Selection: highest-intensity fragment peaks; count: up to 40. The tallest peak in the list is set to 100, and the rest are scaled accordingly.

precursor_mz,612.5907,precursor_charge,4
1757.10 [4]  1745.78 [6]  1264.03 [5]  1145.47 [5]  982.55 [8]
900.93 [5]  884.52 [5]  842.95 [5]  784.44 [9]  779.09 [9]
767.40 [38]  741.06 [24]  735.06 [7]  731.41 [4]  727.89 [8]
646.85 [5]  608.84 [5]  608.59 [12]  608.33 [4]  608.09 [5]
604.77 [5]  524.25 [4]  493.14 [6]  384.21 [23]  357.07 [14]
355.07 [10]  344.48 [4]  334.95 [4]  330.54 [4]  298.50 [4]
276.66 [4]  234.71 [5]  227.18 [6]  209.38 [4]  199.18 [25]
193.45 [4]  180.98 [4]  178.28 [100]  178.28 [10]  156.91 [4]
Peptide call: LLGNSPLQVHFTFLIPSTHTPK
Assignment confidence: 60%
Lower-ranked matches: something unlisted (40%)
Neutral mass: 2446.334 Da
What each peak is:
a2+: 199.18
b2+: 227.18
y7++: 384.21
int PSTHT: 524.25
precursor-H2O++++: 608.09
precursor-NH3++++: 608.33
b13++: 727.89
y20+++: 741.06
y7+: 767.40
b14++: 784.44

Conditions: In terms of species, the sample is from Bacillus subtilis subsp. subtilis str. 168. Experimental condition: strain: 168; material: cells, soluble proteome; treatment: in-cell crosslinking with DSSO; extract: crosslinked peptides enriched by cation exchange and size exclusion chromatography. Digest: trypsin. Tandem mass spectra were obtained on Orbitrap Fusion Lumos.